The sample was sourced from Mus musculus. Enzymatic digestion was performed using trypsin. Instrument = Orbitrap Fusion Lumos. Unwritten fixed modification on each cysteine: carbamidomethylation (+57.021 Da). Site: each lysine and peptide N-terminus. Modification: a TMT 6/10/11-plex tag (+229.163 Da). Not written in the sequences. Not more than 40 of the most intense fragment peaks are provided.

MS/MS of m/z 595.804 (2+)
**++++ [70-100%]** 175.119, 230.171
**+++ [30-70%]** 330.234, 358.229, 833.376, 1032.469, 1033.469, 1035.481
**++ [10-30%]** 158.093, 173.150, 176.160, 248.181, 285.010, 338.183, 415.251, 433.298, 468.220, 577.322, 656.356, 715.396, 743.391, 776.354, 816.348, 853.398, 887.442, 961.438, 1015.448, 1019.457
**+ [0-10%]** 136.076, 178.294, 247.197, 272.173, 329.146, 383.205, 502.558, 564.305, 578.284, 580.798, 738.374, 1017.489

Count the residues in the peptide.
10 residues.

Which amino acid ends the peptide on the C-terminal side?
R, arginine.

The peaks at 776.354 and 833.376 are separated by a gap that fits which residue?
Subtraction gives 57.022, which matches the residue mass of glycine (G) (57.021).

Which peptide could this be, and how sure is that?
QGPSGSSGER (0.99)

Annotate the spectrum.
175.119 → y1
230.171 → whole tag
833.376 → y9
358.229 → b1
330.234 → a1
158.093 → y1-NH3
776.354 → y8
415.251 → b2
656.356 → b5
743.391 → b6
816.348 → y9-NH3
715.396 → a6
887.442 → b8
329.146 → int(PSGS)

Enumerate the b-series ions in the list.
b1, b2, b5, b6 and b8.

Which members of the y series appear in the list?
y1, y8 and y9.